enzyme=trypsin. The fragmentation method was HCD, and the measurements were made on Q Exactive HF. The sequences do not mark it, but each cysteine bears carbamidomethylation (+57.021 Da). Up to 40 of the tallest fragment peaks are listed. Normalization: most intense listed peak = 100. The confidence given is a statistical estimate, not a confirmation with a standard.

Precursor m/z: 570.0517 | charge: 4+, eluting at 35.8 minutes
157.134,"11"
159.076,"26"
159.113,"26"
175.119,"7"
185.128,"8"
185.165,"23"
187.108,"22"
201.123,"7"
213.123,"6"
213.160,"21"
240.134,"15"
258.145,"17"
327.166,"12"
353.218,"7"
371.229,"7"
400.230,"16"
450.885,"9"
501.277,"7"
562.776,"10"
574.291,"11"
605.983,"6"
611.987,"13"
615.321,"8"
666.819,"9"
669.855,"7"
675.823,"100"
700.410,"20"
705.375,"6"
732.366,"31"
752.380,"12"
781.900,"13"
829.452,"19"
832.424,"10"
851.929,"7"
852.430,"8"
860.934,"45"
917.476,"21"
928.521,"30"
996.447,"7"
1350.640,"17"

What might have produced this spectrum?
* TGVSVLGTVLPEKEDHNTPGAR 0.99

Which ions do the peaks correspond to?
159.076 = b(2); 159.113 = internal VS-CO; 175.119 = y(1); 185.165 = internal VL-CO; 187.108 = internal VS; 201.123 = internal TV; 213.160 = internal VL; 240.134 = b(3)-H2O; 258.145 = b(3); 327.166 = b(4)-H2O; 371.229 = internal VLGT; 400.230 = y(4); 450.885 = y(12)+++; 501.277 = y(5); 562.776 = y(10)++; 574.291 = y(16)+++; 611.987 = y(17)+++; 615.321 = y(6); 666.819 = y(12)-H2O++; 675.823 = y(12)++; 732.366 = y(13)++; 752.380 = y(7); 781.900 = y(14)++; 832.424 = y(15)++; 851.929 = y(16)-H2O++; 852.430 = y(16)-H2O++ isotope; 860.934 = y(16)++; 917.476 = y(17)++; 996.447 = y(9); 1350.640 = y(12)

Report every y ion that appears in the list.
y1, y4, y5, y6, y7, y9, y10, y12, y13, y14, y15, y16 and y17.